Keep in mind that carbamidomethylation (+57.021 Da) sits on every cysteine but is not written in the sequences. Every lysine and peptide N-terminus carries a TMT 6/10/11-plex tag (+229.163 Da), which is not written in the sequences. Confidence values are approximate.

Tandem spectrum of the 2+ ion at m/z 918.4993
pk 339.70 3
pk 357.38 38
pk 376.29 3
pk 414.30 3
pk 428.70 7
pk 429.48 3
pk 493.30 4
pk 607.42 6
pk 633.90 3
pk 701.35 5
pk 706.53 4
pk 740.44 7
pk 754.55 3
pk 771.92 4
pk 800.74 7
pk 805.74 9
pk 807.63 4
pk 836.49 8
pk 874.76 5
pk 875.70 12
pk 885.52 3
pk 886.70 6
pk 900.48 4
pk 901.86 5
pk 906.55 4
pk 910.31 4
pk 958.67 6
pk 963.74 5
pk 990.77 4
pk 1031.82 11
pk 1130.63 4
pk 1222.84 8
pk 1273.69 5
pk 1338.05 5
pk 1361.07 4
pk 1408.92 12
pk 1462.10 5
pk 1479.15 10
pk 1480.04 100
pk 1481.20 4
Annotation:
- 357.38: y3
- 701.35: y7
- 1031.82: y11
- 1130.63: y12
- 607.42: b3
- 706.53: b4
- 805.74: b5
- 963.74: b7
- 1222.84: b10
- 1338.05: b11
- 1408.92: b12
- 1480.04: b13
- 754.55: y8-H2O
- 874.76: b6-H2O
- 875.70: b6-NH3
- 1462.10: b13-H2O
- 1481.20: b13 isotope
ID: YTIVVSATASDAAPLQ - confident
Modified residues: only the fixed ones; Calculated monoisotopic mass: 1834.9879 Da; Mass error: -2.1 ppm; Intensity explained: 68%; Cleavages seen: 9 of 15; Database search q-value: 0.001; Precursor neutral mass: 1834.984 Da; Residues whose order the peaks leave open: Y1-I3, S6-A7, T8-A9, P14-Q16

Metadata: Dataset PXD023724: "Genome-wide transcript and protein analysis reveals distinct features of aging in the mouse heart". Source species: Mus musculus. Recorded for this sample: strain: Diversity Outbred; material: heart; mixed in run: 10 mice of ages 6, 12 and 18 months, both sexes. Proteolytic enzyme: trypsin. Acquired on Orbitrap Fusion with CID. Low-resolution MS/MS; allow 0.5 m/z on fragment masses.